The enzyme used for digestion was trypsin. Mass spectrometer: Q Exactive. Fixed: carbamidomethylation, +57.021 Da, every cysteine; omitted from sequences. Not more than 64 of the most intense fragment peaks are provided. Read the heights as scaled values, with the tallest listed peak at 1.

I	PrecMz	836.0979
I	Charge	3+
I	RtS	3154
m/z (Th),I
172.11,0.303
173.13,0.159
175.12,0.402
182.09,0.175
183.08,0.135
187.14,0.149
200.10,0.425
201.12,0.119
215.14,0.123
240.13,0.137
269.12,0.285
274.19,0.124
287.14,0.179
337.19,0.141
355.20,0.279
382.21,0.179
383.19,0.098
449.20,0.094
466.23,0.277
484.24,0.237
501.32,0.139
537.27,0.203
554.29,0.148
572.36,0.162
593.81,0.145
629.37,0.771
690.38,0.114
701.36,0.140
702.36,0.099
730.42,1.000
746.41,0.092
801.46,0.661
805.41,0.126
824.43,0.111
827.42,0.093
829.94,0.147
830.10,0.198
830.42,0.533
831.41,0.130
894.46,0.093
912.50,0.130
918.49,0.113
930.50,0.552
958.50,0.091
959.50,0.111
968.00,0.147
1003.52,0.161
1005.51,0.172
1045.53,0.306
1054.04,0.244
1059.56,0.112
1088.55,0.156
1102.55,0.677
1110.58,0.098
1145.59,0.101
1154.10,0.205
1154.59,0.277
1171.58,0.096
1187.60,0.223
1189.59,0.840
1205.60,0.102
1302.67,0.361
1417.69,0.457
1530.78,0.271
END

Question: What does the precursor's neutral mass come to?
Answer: It is 2505.272 Da, since (m/z − 1.00728) × 3 gives that value.

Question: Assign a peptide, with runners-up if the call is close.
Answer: QASITAFEKLDLSGDEATGANIVR
Assignment confidence: firm

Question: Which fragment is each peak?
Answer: 172.11 is a2, 173.13 is int. SI-28, 175.12 is y1, 182.09 is b2-18, 183.08 is b2-17, 187.14 is int. IT-28, 200.10 is b2, 201.12 is int. SI, 215.14 is int. IT, 269.12 is b3-18, 274.19 is y2, 287.14 is b3, 382.21 is b4-18, 383.19 is b4-17, 449.20 is int. TAFE, 484.24 is b5-17, 501.32 is y4, 554.29 is b6-18, 572.36 is y5, 593.81 is b11-18(2+), 629.37 is y6, 701.36 is b7-18, 730.42 is y7, 801.46 is y8, 829.94 is y16(2+), 830.10 is prec-18(3+), 830.42 is prec-17(3+), 894.46 is y17(2+), 912.50 is y9-18, 930.50 is y9, 958.50 is b9-18, 959.50 is b9-18 isotope, 968.00 is y18(2+), 1003.52 is y19(2+), 1045.53 is y10, 1054.04 is y20(2+), 1102.55 is y11, 1110.58 is y21(2+), 1145.59 is y22-17(2+), 1154.10 is y22(2+), 1171.58 is y12-18, 1187.60 is b11-17, 1189.59 is y12, 1302.67 is y13, 1417.69 is y14, 1530.78 is y15

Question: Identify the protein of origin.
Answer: Chaperonin GroEL 4 (groEL4, Q0RB64), residues 419 to 442; number of other genes with the same peptide: 1.